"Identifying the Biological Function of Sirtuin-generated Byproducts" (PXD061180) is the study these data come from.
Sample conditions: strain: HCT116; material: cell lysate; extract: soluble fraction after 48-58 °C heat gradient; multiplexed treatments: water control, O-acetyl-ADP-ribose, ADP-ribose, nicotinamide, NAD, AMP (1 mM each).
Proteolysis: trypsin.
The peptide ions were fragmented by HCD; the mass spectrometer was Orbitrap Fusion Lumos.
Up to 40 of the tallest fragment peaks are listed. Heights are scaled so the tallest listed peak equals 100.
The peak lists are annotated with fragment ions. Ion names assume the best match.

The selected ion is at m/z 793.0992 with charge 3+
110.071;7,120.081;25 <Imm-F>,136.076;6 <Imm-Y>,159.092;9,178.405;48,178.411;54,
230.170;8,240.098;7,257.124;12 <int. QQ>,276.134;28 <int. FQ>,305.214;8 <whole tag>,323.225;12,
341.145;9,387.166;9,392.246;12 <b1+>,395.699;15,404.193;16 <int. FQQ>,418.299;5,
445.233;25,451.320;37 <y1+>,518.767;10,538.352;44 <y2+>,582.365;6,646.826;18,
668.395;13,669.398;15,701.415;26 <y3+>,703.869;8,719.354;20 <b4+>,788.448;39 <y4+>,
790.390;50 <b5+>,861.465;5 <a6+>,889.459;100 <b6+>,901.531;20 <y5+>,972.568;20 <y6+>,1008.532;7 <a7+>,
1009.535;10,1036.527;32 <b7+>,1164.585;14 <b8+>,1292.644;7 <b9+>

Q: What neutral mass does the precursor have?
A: 2376.276 Da, from (m/z − 1.00728) × 3.

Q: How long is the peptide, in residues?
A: A total of 16 residues.

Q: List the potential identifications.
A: (tmtpro)-SPDDAVFQQIALSYSK(tmtpro)
Confidence: 99%
Also possible: none close

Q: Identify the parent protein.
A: Carboxypeptidase D (CPD, O75976), residues 694 to 709.

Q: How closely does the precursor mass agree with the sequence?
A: The m/z should be 793.1014 in theory, so the error is -2.7 ppm.

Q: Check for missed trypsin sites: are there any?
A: None.

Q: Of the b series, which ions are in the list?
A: b1, b4, b5, b6, b7, b8 and b9.